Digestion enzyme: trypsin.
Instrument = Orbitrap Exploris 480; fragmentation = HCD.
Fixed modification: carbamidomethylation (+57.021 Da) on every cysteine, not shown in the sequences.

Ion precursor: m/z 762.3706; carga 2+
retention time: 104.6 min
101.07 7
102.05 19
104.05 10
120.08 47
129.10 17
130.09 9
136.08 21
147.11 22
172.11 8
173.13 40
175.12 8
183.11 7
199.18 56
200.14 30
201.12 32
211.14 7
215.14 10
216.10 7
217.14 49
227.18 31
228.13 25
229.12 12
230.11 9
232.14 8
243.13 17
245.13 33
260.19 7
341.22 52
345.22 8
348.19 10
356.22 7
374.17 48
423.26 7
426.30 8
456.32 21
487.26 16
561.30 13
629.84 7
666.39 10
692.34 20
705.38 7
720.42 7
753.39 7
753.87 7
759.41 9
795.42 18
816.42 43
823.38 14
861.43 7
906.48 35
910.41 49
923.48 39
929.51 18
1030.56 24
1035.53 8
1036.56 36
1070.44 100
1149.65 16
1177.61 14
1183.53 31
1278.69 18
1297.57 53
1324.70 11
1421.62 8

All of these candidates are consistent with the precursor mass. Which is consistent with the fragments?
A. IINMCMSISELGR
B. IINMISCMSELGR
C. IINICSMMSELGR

Chosen: C (IINICSMMSELGR). Per candidate, the matched b and y ions number 8 for A, 9 for B and 12 for C.

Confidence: firm, 99%
Peak assignments: {"102.05": "immonium E", "104.05": "immonium M", "175.12": "y1", "199.18": "a2", "227.18": "b2", "232.14": "y2", "341.22": "b3", "345.22": "y3", "561.30": "y5", "692.34": "y6", "823.38": "y7", "910.41": "y8", "1070.44": "y9", "1183.53": "y10", "1297.57": "y11"}
Likely also present: MLELIQETAAYLK, 2+, precursor 761.91. Ions: y1 147.11, b2 245.13, y2 260.19, b3 374.17, y3 423.26, b4 487.26, y7 795.42, y8 923.48, y9 1036.56, y10 1149.65, y11 1278.69